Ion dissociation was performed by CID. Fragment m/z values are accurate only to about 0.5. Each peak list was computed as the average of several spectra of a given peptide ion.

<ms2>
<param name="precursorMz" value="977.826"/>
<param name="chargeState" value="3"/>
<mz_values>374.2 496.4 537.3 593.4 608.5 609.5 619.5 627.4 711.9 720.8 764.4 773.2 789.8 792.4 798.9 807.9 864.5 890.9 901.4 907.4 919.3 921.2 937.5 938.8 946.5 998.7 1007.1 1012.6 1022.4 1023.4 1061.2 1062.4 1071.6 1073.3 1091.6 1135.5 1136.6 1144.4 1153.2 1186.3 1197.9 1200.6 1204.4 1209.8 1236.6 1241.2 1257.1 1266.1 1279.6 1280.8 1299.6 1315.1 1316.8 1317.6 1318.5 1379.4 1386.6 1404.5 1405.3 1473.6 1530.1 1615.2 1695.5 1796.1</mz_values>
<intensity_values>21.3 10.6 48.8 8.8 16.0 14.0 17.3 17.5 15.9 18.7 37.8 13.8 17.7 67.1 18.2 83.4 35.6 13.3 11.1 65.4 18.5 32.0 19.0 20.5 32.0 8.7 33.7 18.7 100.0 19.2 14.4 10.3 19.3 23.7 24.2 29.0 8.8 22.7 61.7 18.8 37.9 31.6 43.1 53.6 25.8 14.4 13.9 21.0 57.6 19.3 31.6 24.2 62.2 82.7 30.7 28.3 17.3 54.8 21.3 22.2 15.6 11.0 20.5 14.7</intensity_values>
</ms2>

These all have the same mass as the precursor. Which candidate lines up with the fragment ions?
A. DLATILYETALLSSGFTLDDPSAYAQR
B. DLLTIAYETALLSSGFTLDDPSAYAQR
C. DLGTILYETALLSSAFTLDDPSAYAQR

The answer is A. Matched fragment ions of the b and y series: 27 for A, 24 for B and 9 for C.

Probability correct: 99%
Explained peaks:
* 1022.4 = y9
* 807.9 = y15²⁺
* 1317.6 = b12
* 792.4 = y7
* 907.4 = y8
* 1316.8 = y24²⁺
* 1153.2 = y21²⁺
* 1279.6 = b24²⁺
* 1209.8 = y22²⁺
* 537.3 = y4
* 1197.9 = b23²⁺
* 764.4 = y14²⁺
* 864.5 = y16²⁺
* 1007.1 = y19²⁺
* 921.2 = y17²⁺
* 946.5 = b18-H2O²⁺
* 1299.6 = b12-H2O
* 1318.5 = b12 iso1
* 1135.5 = y10
* 1379.4 = b26²⁺
* 1236.6 = y11
* 1091.6 = b10
* 1315.1 = b25²⁺
* 374.2 = y3
* 1266.1 = y23²⁺
* 1071.6 = y20²⁺
* 1023.4 = y9 iso1
* 720.8 = y13²⁺
* 919.3 = b8
* 798.9 = y15-H2O²⁺
* 627.4 = b6
* 711.9 = y13-H2O²⁺
* 1257.1 = y23-H2O²⁺
* 901.4 = b8-H2O
* 1136.6 = y10 iso1